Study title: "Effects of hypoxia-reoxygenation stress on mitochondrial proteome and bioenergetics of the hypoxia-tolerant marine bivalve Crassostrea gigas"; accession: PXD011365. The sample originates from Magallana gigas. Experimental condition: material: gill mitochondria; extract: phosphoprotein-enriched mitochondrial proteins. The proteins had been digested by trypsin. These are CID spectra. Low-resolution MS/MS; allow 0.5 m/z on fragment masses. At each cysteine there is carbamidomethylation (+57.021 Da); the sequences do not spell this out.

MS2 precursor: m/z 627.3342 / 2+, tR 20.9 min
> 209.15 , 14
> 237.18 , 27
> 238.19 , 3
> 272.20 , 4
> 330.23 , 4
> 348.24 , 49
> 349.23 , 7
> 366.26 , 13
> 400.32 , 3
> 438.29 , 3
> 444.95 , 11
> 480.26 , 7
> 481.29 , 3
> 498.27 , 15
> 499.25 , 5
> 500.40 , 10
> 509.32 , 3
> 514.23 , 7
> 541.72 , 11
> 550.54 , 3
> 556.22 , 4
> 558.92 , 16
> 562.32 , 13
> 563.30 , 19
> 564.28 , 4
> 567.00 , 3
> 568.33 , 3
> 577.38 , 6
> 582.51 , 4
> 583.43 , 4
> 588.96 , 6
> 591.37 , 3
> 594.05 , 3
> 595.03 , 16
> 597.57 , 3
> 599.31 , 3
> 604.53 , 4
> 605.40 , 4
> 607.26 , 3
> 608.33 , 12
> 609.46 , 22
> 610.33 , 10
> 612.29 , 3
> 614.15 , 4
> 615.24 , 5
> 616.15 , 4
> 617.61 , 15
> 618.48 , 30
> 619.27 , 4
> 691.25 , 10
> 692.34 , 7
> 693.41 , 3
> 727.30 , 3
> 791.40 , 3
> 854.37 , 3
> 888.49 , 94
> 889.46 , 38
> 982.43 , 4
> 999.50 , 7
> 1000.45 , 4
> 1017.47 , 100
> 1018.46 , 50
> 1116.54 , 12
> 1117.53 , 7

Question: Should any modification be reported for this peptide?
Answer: None.

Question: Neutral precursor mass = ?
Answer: The neutral mass is 1252.654 Da, from (m/z − 1.00728) × 2.

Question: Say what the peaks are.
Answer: y2 at 272.20 | y3 at 400.32 | y4 at 563.30 | y6 at 791.40 | y7 at 888.49 | y7^2 at 444.95 | y8 at 1017.47 | y8^2 at 509.32 | y9 at 1116.54 | y9^2 at 558.92 | b2 at 237.18 | b3 at 366.26 | b5 at 562.32 | b6 at 691.25 | b7 at 854.37 | b8 at 982.43 | y8-H2O at 999.50 | y8-H2O^2 at 500.40 | b3-H2O at 348.24 | a2 at 209.15 | parent-H2O^2 at 618.48 | y4 isotope at 564.28 | y7 isotope at 889.46 | y8 isotope at 1018.46 | y9 isotope at 1117.53

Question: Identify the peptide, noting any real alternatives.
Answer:
#1 HVEPVEYKPR (firm, 99%)

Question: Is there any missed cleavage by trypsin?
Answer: Missed cleavages: none.